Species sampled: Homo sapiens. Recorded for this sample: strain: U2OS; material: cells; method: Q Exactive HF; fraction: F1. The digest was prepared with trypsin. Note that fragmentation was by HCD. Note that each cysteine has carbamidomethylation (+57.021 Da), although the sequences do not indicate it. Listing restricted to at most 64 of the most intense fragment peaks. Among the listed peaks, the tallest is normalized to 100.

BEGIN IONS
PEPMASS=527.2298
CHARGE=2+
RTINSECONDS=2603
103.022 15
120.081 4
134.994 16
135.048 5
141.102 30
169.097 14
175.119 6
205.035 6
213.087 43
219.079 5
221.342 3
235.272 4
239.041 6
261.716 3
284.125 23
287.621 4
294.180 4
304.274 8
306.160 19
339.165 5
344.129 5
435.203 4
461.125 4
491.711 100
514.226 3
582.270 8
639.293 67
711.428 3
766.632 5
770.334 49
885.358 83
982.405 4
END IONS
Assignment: APDMGFEMR, very strong, 99%
PTMs: none
Error: +2.9 ppm
Intensity explained: 82%
Source protein: Zinc finger and SCAN domain-containing protein 20 (ZSCAN20, P17040)
Species: Homo sapiens
Stretches of unproven order: none
Peak identities: 120.081 immonium F, 141.102 a2, 169.097 b2, 175.119 y1, 213.087 int(PD), 284.125 b3, 306.160 y2, 344.129 int(PDM), 435.203 y3, 491.711 y8(2+), 582.270 y4, 639.293 y5, 770.334 y6, 885.358 y7, 982.405 y8